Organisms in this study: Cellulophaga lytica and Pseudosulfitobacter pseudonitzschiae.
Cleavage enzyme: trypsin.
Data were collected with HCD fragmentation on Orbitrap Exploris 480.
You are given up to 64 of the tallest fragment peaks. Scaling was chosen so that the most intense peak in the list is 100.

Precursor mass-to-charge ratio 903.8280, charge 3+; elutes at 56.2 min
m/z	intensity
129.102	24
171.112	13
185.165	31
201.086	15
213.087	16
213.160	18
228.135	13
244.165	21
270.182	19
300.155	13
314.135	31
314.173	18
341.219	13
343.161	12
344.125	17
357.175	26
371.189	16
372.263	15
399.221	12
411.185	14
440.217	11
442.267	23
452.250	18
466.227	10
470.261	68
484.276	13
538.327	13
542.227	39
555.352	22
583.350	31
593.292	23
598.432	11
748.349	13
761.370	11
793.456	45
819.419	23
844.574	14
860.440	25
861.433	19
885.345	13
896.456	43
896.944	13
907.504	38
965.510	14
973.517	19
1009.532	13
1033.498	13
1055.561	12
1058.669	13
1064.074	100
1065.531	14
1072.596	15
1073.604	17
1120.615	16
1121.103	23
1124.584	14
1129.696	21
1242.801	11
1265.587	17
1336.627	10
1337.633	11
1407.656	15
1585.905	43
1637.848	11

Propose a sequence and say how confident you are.
IGVAEIPTDPMPMDIADVFVILKPK, 0.99

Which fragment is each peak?
  1064.074 y19^2
  470.261 b5
  793.456 y14^2
  1585.905 y14
  896.456 b9
  542.227 int. PTDPM
  907.504 y16^2
  314.135 int. PTD
  583.350 b6
  357.175 int. GVAE
  129.102 y1-H2O
  442.267 a5
  555.352 a6
  244.165 y2
  1129.696 y10
  270.182 b3
  314.173 int. AEI
  452.250 b5-H2O
  1120.615 y20^2
  213.087 int. DP
  201.086 int. AE
  372.263 y3
  411.185 int. PTDP
  844.574 y7
  1124.584 b11
  300.155 int. VAE
  341.219 b4
  228.135 int. GVA
  1058.669 y9
  171.112 b2
  1055.561 y19-NH3^2
  598.432 y5
  1242.801 y11
Probably mixed in: VIEGLYDGVTTSELDNLAAEIAATMTTTHPDYAK (4+), giving b2 213.160, y5 593.292, y9 1033.498, y11 1265.587, y12 1336.627, y13 1407.656